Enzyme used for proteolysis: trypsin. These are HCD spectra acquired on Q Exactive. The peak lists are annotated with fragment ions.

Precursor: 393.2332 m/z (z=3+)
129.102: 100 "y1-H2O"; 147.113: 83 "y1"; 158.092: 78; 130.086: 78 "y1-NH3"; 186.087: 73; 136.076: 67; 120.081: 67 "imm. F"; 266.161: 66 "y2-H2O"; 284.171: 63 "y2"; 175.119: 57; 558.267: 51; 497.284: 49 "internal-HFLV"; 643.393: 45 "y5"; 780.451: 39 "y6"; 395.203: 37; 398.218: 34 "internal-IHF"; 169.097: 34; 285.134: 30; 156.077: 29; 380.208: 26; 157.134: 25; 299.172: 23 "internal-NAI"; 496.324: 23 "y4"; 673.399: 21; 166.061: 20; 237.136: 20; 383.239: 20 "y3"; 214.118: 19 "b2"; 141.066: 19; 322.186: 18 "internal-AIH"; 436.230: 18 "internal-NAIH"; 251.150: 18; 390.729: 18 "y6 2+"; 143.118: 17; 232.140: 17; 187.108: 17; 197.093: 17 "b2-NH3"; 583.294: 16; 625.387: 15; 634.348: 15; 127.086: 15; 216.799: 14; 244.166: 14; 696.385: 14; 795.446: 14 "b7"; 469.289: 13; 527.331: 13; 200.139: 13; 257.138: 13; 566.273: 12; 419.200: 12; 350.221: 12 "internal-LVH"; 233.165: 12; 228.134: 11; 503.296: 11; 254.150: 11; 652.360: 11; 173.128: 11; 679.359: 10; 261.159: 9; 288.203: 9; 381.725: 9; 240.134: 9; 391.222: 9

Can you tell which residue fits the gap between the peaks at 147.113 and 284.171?
Taking the difference yields 137.058, in agreement with histidine (H), residue mass 137.059.

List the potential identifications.
* VNAIHFLVHK (prob. 0.99)

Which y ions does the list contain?
y1, y2, y3, y4, y5 and y6.

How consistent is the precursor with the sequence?
Using the theoretical m/z of 393.2329, one obtains an error of +0.9 ppm.

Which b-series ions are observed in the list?
b2 and b7.